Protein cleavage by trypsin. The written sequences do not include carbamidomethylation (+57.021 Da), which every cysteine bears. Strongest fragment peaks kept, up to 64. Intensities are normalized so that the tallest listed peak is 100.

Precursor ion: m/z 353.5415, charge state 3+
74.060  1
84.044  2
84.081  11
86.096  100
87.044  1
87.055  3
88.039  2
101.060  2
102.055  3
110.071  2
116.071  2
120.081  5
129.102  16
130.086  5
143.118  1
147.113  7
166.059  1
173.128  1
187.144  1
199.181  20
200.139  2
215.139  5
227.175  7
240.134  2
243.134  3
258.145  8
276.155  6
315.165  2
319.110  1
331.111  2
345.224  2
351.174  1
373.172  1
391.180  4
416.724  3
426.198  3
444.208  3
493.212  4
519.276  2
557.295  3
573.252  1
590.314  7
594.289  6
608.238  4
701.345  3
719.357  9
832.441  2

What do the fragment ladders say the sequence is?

The precursor at m/z 353.5415 with charge 3+ has a neutral mass of 1057.603 Da.

y series, read from the C-terminus, beginning at water plus a proton (19.018):
y1 147.113: +128.095 = K
y2 276.155: +129.042 = E
y3 391.180: +115.025 = D
y4 519.276: +128.096 = K
y5 590.314: +71.038 = A
y6 719.357: +129.043 = E
y7 832.441: +113.084 = L/I
Mass difference, last y ion to MH+: 226.17 = tentatively L/I + L/I

What the steps support is {226.17}LEAKDEK; they leave the rest open. Read L as L or I.

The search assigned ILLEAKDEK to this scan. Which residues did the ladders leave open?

IL accounts for the 226.17 gap (calc. 226.168).
The whole peptide comes to 1057.602 Da, against 1057.603 measured.

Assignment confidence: 99%
Fragment matches: y(1)(2+) = 74.060; imm(E-H2O) = 84.044; imm(K-NH3) = 84.081; imm(L/I) = 86.096; imm(D) = 88.039; imm(E) = 102.055; y(1)-H2O = 129.102; y(1)-NH3 = 130.086; y(1) = 147.113; a(2) = 199.181; AK internal = 200.139; LE-CO internal = 215.139; b(2) = 227.175; LE internal = 243.134; y(2)-H2O = 258.145; y(2) = 276.155; AKD internal = 315.165; y(6)-H2O(2+) = 351.174; y(3)-H2O = 373.172; y(3) = 391.180; y(7)(2+) = 416.724; EAKD internal = 444.208; y(4) = 519.276; y(5) = 590.314; y(6)-H2O = 701.345; y(6) = 719.357; y(7) = 832.441